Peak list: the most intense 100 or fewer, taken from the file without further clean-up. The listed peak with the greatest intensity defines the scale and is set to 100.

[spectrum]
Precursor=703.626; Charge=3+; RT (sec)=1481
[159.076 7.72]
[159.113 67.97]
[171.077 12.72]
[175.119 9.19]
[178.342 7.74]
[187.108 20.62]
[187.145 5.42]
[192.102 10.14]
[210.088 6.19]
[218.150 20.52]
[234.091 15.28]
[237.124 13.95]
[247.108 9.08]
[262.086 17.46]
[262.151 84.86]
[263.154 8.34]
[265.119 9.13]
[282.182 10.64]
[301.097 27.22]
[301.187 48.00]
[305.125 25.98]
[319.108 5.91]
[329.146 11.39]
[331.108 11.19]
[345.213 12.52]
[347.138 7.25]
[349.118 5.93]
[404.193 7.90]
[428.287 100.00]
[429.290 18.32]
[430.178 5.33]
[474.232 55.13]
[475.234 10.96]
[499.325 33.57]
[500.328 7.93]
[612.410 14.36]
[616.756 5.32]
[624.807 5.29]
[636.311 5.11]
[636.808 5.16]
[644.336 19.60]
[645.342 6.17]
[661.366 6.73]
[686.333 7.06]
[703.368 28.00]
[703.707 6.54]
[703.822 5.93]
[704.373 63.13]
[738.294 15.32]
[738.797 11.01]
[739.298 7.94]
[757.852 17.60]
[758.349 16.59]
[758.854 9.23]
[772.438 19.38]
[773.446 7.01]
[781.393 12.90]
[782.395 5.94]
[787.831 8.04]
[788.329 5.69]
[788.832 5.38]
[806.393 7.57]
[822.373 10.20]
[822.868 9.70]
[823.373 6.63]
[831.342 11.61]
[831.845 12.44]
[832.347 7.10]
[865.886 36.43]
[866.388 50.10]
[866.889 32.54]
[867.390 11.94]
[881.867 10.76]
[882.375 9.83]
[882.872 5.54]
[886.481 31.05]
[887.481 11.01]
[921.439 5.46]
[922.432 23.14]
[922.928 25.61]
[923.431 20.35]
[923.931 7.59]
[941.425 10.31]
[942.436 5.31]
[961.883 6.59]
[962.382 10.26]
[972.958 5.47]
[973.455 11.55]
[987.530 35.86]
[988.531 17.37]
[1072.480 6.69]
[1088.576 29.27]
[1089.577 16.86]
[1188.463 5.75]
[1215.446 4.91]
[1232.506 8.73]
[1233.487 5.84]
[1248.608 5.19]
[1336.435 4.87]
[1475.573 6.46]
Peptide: SVC[Carbamidomethyl]TSVNEC[Carbamidomethyl]MC[Carbamidomethyl]HGIPDSR - 0.99
Chemical formula: C81H133N27O31S4
Bond coverage: 13 of 17
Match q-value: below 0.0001
Order taken from the database: S1-V2, N7-E8, G13-I14, P15-D16
Interpreted peaks: 159.113 = a2 | 175.119 = y1 | 187.108 = b2 | 262.151 = y2 | 263.154 = y2 iso1 | 331.108 = internal C[Carbamidomethyl]TS-H2O | 347.138 = b3 | 349.118 = internal C[Carbamidomethyl]TS | 430.178 = b4-H2O | 474.232 = y4 | 475.234 = y4 iso1 | 616.756 = y10²⁺ | 644.336 = y6 | 645.342 = y6 iso1 | 738.294 = y12²⁺ | 738.797 = y12²⁺ iso1 | 739.298 = y12²⁺ iso2 | 781.393 = y7 | 782.395 = y7 iso1 | 787.831 = y13²⁺ | 788.329 = y13²⁺ iso1 | 788.832 = y13²⁺ iso2 | 831.342 = y14²⁺ | 831.845 = y14²⁺ iso1 | 832.347 = y14²⁺ iso2 | 881.867 = y15²⁺ | 882.375 = y15²⁺ iso1 | 882.872 = y15²⁺ iso2 | 941.425 = y8 | 942.436 = y8 iso1 | 961.883 = y16²⁺ | 962.382 = y16²⁺ iso1 | 1072.480 = y9 | 1232.506 = y10 | 1475.573 = y12

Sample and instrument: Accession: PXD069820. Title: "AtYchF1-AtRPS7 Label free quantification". Organism of origin: Arabidopsis thaliana. Experimental condition: material: whole seedlings; time: 11 days old. Proteolysis was carried out with trypsin. Tandem mass spectra were obtained on Orbitrap Fusion Lumos by means of HCD fragmentation.